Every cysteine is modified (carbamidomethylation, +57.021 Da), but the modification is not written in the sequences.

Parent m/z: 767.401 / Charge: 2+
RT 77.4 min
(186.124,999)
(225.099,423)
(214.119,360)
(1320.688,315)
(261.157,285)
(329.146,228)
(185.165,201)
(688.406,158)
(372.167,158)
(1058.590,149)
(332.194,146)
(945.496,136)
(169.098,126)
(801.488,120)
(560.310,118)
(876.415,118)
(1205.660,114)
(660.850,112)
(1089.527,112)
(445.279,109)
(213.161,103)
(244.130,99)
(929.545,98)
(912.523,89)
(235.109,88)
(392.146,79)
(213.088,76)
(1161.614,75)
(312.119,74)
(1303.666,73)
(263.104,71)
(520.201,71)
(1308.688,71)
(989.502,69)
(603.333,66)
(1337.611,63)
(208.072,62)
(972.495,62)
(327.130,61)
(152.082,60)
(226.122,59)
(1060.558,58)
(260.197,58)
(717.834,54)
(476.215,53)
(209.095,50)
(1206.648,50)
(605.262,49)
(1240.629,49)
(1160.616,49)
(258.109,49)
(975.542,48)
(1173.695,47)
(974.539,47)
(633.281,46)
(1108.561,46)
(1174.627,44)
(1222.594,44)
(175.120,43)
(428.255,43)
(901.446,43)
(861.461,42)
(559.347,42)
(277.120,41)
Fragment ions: {"y2 +NK": 261.157, "y3 +A": 332.194, "y4 +I": 445.279, "y5 +D": 560.310, "y6 +K": 688.406, "y7 +L": 801.488, "y8 +Q": 929.545, "y9 +E": 1058.590, "y10 +F": 1205.660, "y10++": 603.333, "y11 +D": 1320.688, "y11++": 660.850, "b2 +NV": 214.119, "b3 +D": 329.146, "b4 +F": 476.215, "b5 +E": 605.262, "b9": 1089.527, "y2-NH3": 244.130, "y4-NH3": 428.255, "y8-NH3": 912.523, "y11-NH3": 1303.666, "b3-NH3": 312.119, "a2": 186.124, "int(DF-CO)": 235.109, "int(EQ)": 258.109, "int(DF)": 263.104, "int(FE)": 277.120, "int(DFE)": 392.146}
Potential peptides:
* NVDFEQLKDIANK [99%]
Matched intensity: 60%; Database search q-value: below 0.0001; Residues the ladder does not order: N1-V2, N12-K13

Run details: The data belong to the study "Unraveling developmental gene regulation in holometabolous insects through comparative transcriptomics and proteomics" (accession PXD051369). The sample was prepared from Bombyx mori. The protease here was trypsin. Instrument: Orbitrap Exploris 480, HCD.